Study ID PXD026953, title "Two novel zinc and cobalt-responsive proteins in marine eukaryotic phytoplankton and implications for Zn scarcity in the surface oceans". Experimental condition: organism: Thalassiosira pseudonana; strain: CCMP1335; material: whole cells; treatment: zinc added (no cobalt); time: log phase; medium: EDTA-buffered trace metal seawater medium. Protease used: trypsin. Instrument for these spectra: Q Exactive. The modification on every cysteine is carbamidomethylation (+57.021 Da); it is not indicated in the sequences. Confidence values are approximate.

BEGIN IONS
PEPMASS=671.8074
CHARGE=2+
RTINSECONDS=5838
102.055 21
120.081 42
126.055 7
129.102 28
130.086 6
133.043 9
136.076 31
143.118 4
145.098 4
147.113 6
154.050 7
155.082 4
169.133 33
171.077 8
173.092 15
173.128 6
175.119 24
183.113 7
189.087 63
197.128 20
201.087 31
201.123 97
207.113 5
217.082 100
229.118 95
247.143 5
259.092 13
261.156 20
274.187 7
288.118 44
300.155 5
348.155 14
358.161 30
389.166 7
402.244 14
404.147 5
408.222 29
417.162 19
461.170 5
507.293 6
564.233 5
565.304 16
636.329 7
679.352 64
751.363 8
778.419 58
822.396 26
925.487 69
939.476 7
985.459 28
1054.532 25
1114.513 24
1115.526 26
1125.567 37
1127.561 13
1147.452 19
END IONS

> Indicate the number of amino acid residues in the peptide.
Peptide length = 11 residues.

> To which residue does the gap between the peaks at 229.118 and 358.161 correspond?
The two peaks differ by 129.043; this matches glutamate (E), residue mass 129.043.

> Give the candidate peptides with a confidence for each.
VEEYADEVFNK (strong, 90%)

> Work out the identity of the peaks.
102.055 = immonium E; 120.081 = immonium F; 129.102 = y1-H2O; 130.086 = y1-NH3; 136.076 = immonium Y; 147.113 = y1; 201.123 = a2; 229.118 = b2; 261.156 = y2; 358.161 = b3; 408.222 = y3; 507.293 = y4; 636.329 = y5; 751.363 = y6; 822.396 = y7; 985.459 = y8; 1114.513 = y9; 1115.526 = y9 M+1
Another precursor seems to contribute: SEAEFVNYQVR, 2+, precursor 671.32. Ions: 175.119 = y1; 217.082 = b2; 274.187 = y2; 288.118 = b3; 402.244 = y3; 417.162 = b4; 564.233 = b5; 679.352 = y5; 778.419 = y6; 925.487 = y7; 1054.532 = y8; 1125.567 = y9